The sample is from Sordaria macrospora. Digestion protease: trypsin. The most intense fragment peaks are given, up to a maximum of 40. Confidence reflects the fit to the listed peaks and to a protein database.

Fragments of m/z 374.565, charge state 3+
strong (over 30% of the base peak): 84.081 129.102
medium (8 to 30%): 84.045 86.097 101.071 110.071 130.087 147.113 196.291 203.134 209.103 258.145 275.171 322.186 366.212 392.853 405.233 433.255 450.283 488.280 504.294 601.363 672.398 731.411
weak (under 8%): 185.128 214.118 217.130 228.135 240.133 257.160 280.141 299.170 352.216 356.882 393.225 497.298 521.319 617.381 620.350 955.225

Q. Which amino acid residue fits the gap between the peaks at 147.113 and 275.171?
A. A gap of 128.058 fits glutamine (Q), residue mass 128.059.

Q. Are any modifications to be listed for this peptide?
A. None.

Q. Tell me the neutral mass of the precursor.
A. (m/z − 1.00728) × 3 = 1120.673 Da.

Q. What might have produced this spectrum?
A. KLAHALNVQK, probability 0.99

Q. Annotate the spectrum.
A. 84.045 immonium Q-NH3 | 84.081 immonium K-NH3 | 86.097 immonium L/I | 101.071 immonium Q | 110.071 immonium H | 129.102 y1-H2O | 130.087 y1-NH3 | 147.113 y1 | 185.128 int LA | 209.103 int AH | 214.118 int NV | 217.130 b4-NH3^2+ | 228.135 int LN | 257.160 y2-H2O | 258.145 y2-NH3 | 275.171 y2 | 280.141 int AHA | 299.170 int ALN | 322.186 int LAH | 366.212 b7-NH3^2+ | 393.225 int LAHA | 405.233 y7^2+ | 433.255 b4-NH3 | 450.283 b4 | 488.280 y4 | 497.298 y9^2+ | 504.294 b5-NH3 | 521.319 b5 | 601.363 y5 | 617.381 b6-NH3 | 672.398 y6 | 731.411 b7-NH3

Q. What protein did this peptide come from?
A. Uncharacterized protein (SMACR_01306, A0A8S8ZXV2), residues 840 to 849.

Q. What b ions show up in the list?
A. b4 and b5.